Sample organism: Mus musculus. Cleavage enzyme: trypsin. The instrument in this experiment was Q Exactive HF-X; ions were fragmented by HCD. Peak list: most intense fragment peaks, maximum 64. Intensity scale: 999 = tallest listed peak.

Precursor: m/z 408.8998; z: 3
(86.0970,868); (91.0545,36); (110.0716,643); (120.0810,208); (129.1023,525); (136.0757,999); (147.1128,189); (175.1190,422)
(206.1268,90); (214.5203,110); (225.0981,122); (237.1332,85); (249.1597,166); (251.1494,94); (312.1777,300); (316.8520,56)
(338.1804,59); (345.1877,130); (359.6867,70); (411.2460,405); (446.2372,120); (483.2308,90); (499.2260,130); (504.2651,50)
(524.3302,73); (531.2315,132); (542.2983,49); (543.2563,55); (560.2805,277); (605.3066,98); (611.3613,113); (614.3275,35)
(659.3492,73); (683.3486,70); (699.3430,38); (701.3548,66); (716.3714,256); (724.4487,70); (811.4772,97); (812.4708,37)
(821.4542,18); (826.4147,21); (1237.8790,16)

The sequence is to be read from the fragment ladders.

The precursor ion (m/z 408.8998, charge 3+) has a neutral mass of 1223.678 Da.

y ions read from the C-terminal end; the starting point is water plus a proton (19.018):
y1 175.1190: +156.1012 = R
y2 312.1777: +137.0587 = H
y3 411.2460: +99.0683 = V
y4 524.3302: +113.0842 = L/I
y5 611.3613: +87.0311 = S
y6 724.4487: +113.0874 = L/I
y7 811.4772: +87.0285 = S
Interval from the last y ion to the full peptide (MH+): 413.21 = residues left unassigned

b series, read from the N-terminus, starting from a proton (1.007):
b ion 614.3275: +613.3202 = residues left unassigned
b ion 701.3548: +87.0273 = S

The steps fix <gap 413.21>SLSLVHR, where a mass stands for residues that they leave open. L stands for leucine or isoleucine, which have the same mass.

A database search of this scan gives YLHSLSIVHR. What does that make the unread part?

413.21: YLH, 413.206 by calculation
The peptide's calculated mass is 1223.677 Da.

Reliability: 99%
Fragment matches: y1 +R = 175.1190, y2 +H = 312.1777, y3 +V = 411.2460, y3^2+ = 206.1268, y4 +I = 524.3302, y5 +S = 611.3613, y6 +L = 724.4487, y7 +S = 811.4772, y8^3+ +H = 316.8520, b5 = 614.3275, b6 +S = 701.3548, b4-H2O = 483.2308, b6-H2O = 683.3486, a2 = 249.1597, int(HS) = 225.0981, int(VH) = 237.1332, int(LH) = 251.1494, int(LHS) = 338.1804, L/I immonium = 86.0970, H immonium = 110.0716, Y immonium = 136.0757